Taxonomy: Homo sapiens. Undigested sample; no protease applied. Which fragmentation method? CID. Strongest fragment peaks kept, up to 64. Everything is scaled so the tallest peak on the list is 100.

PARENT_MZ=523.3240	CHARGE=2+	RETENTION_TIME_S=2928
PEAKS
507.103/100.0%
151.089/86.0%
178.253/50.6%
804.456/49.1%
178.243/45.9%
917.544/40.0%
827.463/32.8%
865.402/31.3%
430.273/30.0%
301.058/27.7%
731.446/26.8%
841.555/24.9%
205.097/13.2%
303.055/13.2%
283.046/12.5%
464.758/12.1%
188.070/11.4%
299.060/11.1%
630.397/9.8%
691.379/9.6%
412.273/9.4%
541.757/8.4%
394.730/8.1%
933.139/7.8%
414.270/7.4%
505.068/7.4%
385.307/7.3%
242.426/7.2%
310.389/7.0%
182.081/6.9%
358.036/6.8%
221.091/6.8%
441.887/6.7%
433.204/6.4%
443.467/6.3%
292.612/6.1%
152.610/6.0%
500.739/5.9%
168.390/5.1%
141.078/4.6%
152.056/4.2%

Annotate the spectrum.
205.097 [y(1)], 691.379 [y(6)], 804.456 [y(7)], 917.544 [y(8)], 841.555 [b(8)], 412.273 [b(8)-H2O++]

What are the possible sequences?
KLLTKGLSW
Chance of being right: 90%
Next best: SVKTIAKLW, 10%

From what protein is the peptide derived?
E3 ubiquitin-protein ligase HUWE1 (HUWE1, Q7Z6Z7), residues 1107 to 1115.

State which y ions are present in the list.
y1, y6, y7 and y8.

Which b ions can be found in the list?
b8.